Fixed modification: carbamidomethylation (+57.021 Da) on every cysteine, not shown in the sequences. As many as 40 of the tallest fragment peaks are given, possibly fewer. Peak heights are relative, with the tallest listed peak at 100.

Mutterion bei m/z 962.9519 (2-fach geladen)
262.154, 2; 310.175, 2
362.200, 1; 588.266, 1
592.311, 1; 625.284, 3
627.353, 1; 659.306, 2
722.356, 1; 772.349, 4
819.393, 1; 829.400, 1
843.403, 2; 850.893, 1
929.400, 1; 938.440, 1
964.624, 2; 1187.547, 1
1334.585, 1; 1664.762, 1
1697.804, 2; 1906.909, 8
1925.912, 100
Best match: IFTTQFDTQAFAEDYK
Est. probability: 90%
Precursor error: +0.1 ppm
Explained intensity: 9%
Cleavages seen: 6 of 15
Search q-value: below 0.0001
Observed mass: 1923.889 Da
What each peak is:
* 310.175 = y2
* 625.284 = y5
* 772.349 = y6
* 843.403 = y7
* 1334.585 = y11
* 1664.762 = y14

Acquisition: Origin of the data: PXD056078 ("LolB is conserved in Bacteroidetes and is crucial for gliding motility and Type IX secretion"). Organism: Flavobacterium johnsoniae. Digestion was done with trypsin. Acquisition instrument: timsTOF Pro.